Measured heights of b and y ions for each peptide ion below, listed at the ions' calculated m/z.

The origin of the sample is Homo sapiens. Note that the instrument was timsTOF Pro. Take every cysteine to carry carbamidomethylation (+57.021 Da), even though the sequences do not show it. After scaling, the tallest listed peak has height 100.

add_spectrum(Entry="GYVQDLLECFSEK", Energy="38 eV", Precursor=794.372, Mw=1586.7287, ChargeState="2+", moz=np.array([276.155, 320.160, 363.187, 448.219, 510.256, 563.246, 670.286, 676.330, 789.414, 799.329, 912.413, 1025.497, 1140.524, 1268.583, 1367.651]), i=np.array([62, 42, 40, 40, 42, 59, 100, 19, 21, 48, 39, 9, 32, 21, 15]), annotation=["y2", "b3", "y3", "b4", "y4", "b5", "y5", "b6", "b7", "y6", "y7", "y8", "y9", "y10", "y11"])

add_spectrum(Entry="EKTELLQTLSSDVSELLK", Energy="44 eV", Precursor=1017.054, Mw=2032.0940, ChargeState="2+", moz=np.array([373.281, 488.235, 502.324, 589.356, 601.319, 688.424, 714.403, 803.451, 842.462, 890.483, 943.509, 977.515, 1056.594, 1090.599, 1143.626, 1191.647, 1230.658, 1319.705, 1345.685]), i=np.array([74, 68, 30, 82, 69, 36, 65, 100, 68, 83, 73, 30, 49, 84, 32, 42, 62, 62, 31]), annotation=["y3", "b4", "y4", "y5", "b5", "y6", "b6", "y7", "b7", "y8", "b8", "y9", "b9", "y10", "b10", "y11", "b11", "y12", "b12"])

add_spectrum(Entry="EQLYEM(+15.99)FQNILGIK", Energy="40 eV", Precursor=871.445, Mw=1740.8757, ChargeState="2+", moz=np.array([258.108, 260.197, 317.218, 371.193, 430.302, 534.256, 543.386, 657.429, 663.298, 785.488, 810.334, 932.556, 1079.592, 1208.634, 1312.588, 1371.698, 1484.782]), i=np.array([82, 70, 100, 83, 99, 68, 57, 49, 27, 66, 25, 25, 14, 71, 24, 59, 42]), annotation=["b2", "y2", "y3", "b3", "y4", "b4", "y5", "y6", "b5", "y7", "b6", "y8", "y9", "y10", "b10", "y11", "y12"])